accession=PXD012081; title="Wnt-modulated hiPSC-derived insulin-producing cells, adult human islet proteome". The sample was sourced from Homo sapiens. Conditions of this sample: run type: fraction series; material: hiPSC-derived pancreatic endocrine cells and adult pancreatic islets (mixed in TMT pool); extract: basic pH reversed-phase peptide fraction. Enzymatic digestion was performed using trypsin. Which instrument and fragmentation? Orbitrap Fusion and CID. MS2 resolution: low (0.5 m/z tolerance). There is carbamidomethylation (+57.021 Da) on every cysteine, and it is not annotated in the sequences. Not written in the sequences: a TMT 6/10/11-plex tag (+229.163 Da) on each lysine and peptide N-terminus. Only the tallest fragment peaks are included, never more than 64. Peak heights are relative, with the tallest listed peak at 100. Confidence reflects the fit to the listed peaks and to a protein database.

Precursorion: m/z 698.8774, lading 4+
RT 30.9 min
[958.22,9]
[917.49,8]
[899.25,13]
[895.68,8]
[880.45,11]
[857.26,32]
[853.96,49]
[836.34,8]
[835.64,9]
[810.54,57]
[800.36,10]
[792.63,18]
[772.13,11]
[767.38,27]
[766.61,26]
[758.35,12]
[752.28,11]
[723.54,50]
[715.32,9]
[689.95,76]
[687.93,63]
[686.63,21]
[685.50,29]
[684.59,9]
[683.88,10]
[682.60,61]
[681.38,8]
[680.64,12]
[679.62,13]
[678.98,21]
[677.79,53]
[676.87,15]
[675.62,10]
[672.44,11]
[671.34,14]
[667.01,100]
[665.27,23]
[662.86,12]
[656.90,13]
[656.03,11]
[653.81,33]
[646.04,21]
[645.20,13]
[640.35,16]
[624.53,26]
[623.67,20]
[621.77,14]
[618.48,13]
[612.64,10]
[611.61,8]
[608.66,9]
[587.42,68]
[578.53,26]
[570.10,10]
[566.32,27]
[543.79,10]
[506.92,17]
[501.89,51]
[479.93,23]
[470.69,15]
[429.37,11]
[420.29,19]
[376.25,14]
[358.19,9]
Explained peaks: y1 = 376.25, y5++ = 501.89, y8++ = 687.93, y9++ = 723.54, y11++ = 810.54, y12++ = 853.96, b4 = 671.34, b5 = 758.35, b6 = 857.26
Putative peptide: NPETSVTQSSSAQDEPATKK (99%)
Modified residues: only the fixed ones
Formula: C109[13C]12H201N28[15N]3O43
Matched intensity: 24%
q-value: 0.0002
Measured neutral mass: 2791.480 Da
Residues the ladder does not order: N1-T4, T7-Q8, Q13-E15, P16-K19